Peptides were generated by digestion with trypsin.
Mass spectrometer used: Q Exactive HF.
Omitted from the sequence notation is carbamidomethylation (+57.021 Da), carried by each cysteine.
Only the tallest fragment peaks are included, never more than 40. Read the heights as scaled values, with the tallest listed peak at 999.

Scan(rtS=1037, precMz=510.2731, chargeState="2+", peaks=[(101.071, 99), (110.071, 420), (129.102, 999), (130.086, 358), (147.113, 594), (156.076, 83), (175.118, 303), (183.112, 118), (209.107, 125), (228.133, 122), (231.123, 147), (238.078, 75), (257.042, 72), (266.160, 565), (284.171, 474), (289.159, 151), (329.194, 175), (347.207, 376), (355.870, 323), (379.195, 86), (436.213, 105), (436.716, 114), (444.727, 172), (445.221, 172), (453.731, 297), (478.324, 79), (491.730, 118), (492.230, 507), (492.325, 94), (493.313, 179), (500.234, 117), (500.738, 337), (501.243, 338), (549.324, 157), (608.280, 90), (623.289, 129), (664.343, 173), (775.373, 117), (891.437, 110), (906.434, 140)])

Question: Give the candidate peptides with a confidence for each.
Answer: INQDHKHK
Estimated confidence: 0.99

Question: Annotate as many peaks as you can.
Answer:
129.102 y1-18
147.113 y1
266.160 y2-18
284.171 y2
110.071 immonium H
130.086 y1-17
453.731 y7^2
664.343 y5
445.221 y7-17^2
444.727 y7-18^2
549.324 y4
228.133 b2
775.373 y6-17
101.071 immonium Q
608.280 b5

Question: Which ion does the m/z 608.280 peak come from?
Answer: Peak at m/z 608.280, assigned b5: the first 5 residues (INQDH), charge 1+.

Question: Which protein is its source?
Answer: Negative elongation factor C/D (NELFCD, Q8IXH7), residues 348 to 355.